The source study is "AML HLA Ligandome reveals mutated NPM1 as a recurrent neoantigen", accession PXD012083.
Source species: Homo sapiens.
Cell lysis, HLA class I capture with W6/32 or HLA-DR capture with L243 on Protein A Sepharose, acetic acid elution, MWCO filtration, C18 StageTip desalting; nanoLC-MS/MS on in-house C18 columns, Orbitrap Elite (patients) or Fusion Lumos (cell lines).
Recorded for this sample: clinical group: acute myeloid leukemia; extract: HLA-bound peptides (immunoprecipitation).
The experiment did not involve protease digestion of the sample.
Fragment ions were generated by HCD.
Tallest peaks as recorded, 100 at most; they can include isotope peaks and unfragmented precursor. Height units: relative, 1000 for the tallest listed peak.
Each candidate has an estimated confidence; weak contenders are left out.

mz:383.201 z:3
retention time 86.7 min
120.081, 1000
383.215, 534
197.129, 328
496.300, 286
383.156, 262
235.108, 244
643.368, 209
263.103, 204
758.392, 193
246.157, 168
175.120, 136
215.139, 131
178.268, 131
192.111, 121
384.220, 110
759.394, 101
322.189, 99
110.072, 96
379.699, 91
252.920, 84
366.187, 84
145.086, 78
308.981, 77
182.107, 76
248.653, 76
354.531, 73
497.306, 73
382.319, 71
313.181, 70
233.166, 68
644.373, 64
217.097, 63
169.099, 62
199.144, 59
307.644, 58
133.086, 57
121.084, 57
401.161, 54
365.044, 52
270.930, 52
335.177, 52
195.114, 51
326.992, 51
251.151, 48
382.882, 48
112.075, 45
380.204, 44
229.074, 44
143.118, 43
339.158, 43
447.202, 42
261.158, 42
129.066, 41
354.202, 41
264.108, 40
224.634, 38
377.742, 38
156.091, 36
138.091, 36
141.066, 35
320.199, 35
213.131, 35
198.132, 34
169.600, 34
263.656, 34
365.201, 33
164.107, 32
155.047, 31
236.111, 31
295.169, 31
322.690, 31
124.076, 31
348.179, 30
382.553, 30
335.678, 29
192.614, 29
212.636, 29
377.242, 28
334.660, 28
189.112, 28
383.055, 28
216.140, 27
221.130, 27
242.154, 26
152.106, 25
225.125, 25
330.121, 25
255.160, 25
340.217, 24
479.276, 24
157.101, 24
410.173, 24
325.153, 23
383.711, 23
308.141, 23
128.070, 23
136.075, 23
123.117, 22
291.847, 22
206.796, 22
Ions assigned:
mz,ion
175.120,y1+
246.157,y2+
192.111,y3++
496.300,y4+
248.653,y4++
643.368,y5+
322.189,y5++
758.392,y6+
379.699,y6++
366.187,y3-NH3+
479.276,y4-NH3+
225.125,b2-H2O+
215.139,a2+
233.166,LF-CO internal
235.108,FD-CO internal
251.151,LH internal
261.158,LF internal
263.103,FD internal
410.173,FDF internal
110.072,immonium H
120.081,immonium F
121.084,immonium F iso1
192.614,y3++ iso1
216.140,a2+ iso1
236.111,FD-CO internal iso1
264.108,FD internal iso1
322.690,y5++ iso1
380.204,y6++ iso1
497.306,y4+ iso1
644.373,y5+ iso1
759.394,y6+ iso1
What it could be:
1. ELFDFLHAR	0.99
Formula: C54H78N14O14
Intensity explained: 49%
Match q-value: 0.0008
Protein match: Cytochrome b-c1 complex subunit 6, mitochondrial (UQCRH, P07919)
Protein's organism: Homo sapiens
Observed mass: 1146.581 Da
Order taken from the database: E1-F3